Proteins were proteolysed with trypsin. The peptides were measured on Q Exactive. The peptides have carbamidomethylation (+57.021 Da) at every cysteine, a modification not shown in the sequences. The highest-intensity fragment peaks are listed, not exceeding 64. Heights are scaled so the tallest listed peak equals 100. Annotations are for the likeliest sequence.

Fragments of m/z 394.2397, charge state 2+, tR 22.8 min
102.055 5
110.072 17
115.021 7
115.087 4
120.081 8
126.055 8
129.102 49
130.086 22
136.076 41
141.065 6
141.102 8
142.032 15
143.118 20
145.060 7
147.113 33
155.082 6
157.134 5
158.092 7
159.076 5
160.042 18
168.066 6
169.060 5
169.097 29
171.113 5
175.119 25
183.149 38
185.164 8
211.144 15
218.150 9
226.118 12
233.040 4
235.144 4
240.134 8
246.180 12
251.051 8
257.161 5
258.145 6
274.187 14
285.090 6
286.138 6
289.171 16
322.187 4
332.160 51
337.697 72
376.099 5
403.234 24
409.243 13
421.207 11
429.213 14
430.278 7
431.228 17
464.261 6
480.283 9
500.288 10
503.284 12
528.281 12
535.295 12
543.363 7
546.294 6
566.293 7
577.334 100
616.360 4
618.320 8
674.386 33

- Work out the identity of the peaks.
  y(5) = 577.334, y(6)++ = 337.697, PAY internal = 332.160, y(1)-H2O = 129.102, immonium Y = 136.076, a(2) = 183.149, y(1) = 147.113, y(6) = 674.386, PA internal = 169.097, y(1)-NH3 = 130.086, PAYV internal = 431.228, y(5)++ = 289.171, b(2) = 211.144, PPAY internal = 429.213, y(3) = 409.243, y(2) = 246.180, PPAYV internal = 528.281, y(4) = 480.283, PA-CO internal = 141.102

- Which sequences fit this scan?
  {"IPPAYVK": "very strong, 99%"}

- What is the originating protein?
  Ribulose bisphosphate carboxylase large chain (rbcL, Q3C1J4, Nicotiana sylvestris), residues 140 to 146 (other genes whose proteins hold it: 1).

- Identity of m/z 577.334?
  Peak m/z 577.334 -> y(5): the last 5 residues (PAYVK), charge 1+.

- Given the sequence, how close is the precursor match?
  Computed m/z 394.2393, giving +1.1 ppm error.